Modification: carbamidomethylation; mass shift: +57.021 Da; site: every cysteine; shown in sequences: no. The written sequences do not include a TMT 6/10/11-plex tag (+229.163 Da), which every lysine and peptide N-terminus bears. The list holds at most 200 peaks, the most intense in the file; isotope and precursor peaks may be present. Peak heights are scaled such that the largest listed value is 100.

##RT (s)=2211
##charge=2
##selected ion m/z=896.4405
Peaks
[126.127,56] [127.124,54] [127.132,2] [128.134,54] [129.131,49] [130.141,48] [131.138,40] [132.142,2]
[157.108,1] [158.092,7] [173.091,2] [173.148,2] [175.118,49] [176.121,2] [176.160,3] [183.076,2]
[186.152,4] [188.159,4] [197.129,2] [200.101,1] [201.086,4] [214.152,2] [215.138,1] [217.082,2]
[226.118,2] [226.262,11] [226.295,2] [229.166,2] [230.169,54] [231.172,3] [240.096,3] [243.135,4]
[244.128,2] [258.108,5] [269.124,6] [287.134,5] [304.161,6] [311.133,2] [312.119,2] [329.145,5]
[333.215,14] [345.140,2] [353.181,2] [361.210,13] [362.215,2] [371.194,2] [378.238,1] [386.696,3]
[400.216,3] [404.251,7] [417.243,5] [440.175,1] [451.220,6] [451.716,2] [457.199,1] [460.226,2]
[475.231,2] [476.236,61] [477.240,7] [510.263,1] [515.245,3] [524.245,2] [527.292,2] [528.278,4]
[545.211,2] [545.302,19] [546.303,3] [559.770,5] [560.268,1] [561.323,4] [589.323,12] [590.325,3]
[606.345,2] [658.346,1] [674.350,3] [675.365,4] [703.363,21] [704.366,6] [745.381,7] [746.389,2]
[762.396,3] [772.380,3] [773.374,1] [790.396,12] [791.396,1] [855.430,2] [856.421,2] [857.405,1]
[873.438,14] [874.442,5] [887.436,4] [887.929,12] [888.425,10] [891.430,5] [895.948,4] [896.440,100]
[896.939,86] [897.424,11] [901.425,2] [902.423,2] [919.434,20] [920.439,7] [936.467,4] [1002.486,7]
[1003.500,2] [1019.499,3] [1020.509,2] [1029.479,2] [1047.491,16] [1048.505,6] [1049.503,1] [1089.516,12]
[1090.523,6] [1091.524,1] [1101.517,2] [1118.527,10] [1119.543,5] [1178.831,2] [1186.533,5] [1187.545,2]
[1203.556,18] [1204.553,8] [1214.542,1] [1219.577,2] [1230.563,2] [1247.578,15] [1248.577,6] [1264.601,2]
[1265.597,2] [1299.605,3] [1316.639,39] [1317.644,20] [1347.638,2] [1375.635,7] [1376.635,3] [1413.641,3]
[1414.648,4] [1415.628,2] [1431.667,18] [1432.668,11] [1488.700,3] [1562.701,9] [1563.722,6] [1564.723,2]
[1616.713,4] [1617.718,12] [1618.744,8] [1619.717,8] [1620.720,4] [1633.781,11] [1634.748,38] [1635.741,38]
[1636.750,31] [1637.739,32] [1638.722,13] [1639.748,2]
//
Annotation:
* 126.127 = tag reporter
* 127.124 = tag reporter
* 127.132 = tag reporter
* 128.134 = tag reporter
* 129.131 = tag reporter
* 130.141 = tag reporter
* 131.138 = tag reporter
* 132.142 = tag reporter iso1
* 157.108 = y1-H2O
* 158.092 = y1-NH3
* 173.091 = internal AE-CO
* 175.118 = y1
* 176.121 = y1 iso1
* 183.076 = internal AE-H2O
* 200.101 = internal QA
* 201.086 = internal AE
* 215.138 = internal LE-CO
* 217.082 = internal SE
* 230.169 = whole tag
* 231.172 = whole tag iso1
* 240.096 = internal EQ-H2O
* 243.135 = internal LE
* 258.108 = internal EQ
* 287.134 = y2-NH3
* 304.161 = y2
* 311.133 = internal EQA-H2O
* 329.145 = internal EQA
* 333.215 = a1
* 345.140 = internal SEQ
* 353.181 = internal EQL-H2O
* 361.210 = b1
* 362.215 = b1 iso1
* 371.194 = internal EQL
* 400.216 = y3-NH3
* 417.243 = y3
* 457.199 = internal QAEQ
* 476.236 = b2
* 477.240 = b2 iso1
* 527.292 = y4-H2O
* 528.278 = y4-NH3
* 545.302 = y4
* 546.303 = y4 iso1
* 561.323 = a3
* 589.323 = b3
* 590.325 = b3 iso1
* 674.350 = y5
* 675.365 = a4
* 703.363 = b4
* 704.366 = b4 iso1
* 745.381 = y6
* 746.389 = y6 iso1
* 762.396 = a5
* 772.380 = b5-H2O
* 773.374 = b5-NH3
* 790.396 = b5
* 791.396 = b5 iso1
* 855.430 = y7-H2O
* 856.421 = y7-NH3
* 873.438 = y7
* 874.442 = y7 iso1
* 887.436 = prec-H2O++
* 887.929 = prec-NH3++
* 888.425 = prec-NH3++ iso1
* 896.440 = prec++
* 896.939 = prec++ iso1
* 901.425 = b6-H2O
* 919.434 = b6
* 920.439 = b6 iso1
* 1002.486 = y8
* 1019.499 = a7
* 1020.509 = a7 iso1
* 1029.479 = b7-H2O
* 1047.491 = b7
* 1089.516 = y9
* 1090.523 = y9 iso1
* 1091.524 = y9 iso2
* 1101.517 = b8-NH3
* 1118.527 = b8
* 1186.533 = y10-NH3
* 1187.545 = y10-NH3 iso1
* 1203.556 = y10
* 1204.553 = y10 iso1
* 1219.577 = a9
* 1247.578 = b9
* 1248.577 = b9 iso1
* 1299.605 = y11-NH3
* 1316.639 = y11
* 1317.644 = y11 iso1
* 1347.638 = a10
* 1375.635 = b10
* 1376.635 = b10 iso1
* 1413.641 = y12-H2O
* 1414.648 = y12-NH3
* 1431.667 = y12
* 1432.668 = y12 iso1
* 1488.700 = b11
Possible identities:
1) MDLNSEQAEQLER (0.99)
Modifications: only the fixed ones
Elemental formula: C70[13C]4H123N20[15N]O28S
Error: -0.4 ppm
Share of listed intensity explained: 77%
Cleavages seen: 12 of 12
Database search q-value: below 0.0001
Organism: Homo sapiens

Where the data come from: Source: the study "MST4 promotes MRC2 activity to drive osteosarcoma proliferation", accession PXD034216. The sample material stems from Homo sapiens. Sample conditions: strain: SaOS-2; material: osteosarcoma cells; tmt mix: MST4 overexpression and empty vector control, three replicates each. The sample was digested using trypsin. Instrument and fragmentation method: Orbitrap Fusion, HCD.